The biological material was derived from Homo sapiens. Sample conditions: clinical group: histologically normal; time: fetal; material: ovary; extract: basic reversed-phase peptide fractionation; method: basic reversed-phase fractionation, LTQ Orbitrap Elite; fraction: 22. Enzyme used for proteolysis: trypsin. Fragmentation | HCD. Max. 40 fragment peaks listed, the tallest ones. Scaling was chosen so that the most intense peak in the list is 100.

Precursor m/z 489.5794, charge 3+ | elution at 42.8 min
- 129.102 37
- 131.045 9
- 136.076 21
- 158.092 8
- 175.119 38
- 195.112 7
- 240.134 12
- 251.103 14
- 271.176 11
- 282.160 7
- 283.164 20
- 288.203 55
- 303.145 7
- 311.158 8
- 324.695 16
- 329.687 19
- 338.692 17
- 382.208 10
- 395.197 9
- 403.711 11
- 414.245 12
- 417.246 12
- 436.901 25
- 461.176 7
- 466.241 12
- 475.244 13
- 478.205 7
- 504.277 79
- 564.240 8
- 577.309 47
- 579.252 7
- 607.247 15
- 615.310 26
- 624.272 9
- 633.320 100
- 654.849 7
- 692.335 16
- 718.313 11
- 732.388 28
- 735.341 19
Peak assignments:
| m/z | ion |
|---|---|
| 633.320 | y5 |
| 504.277 | y4 |
| 288.203 | y2 |
| 577.309 | internal YREK |
| 175.119 | y1 |
| 732.388 | y6 |
| 615.310 | y5-H2O |
| 436.901 | y10+++ |
| 136.076 | Y immonium |
| 735.341 | b5 |
| 607.247 | b4 |
| 417.246 | y3 |
| 414.245 | internal REK |
| 271.176 | y2-NH3 |
| 718.313 | b5-NH3 |
| 131.045 | a1 |
| 158.092 | y1-NH3 |
| 478.205 | b3 |
| 654.849 | y10++ |
| 461.176 | b3-NH3 |
| 579.252 | a4 |
Top candidate: (+43.01)-DYREKVESELR (prob. 0.99)
Mods: carbamylation on the N-terminus | Elemental formula: C61H99N19O23 | Calculated monoisotopic mass: 1465.7161 Da | Explained intensity: 68% | Backbone bonds with an ion: 9 of 10 | Order taken from the database: Y2-R3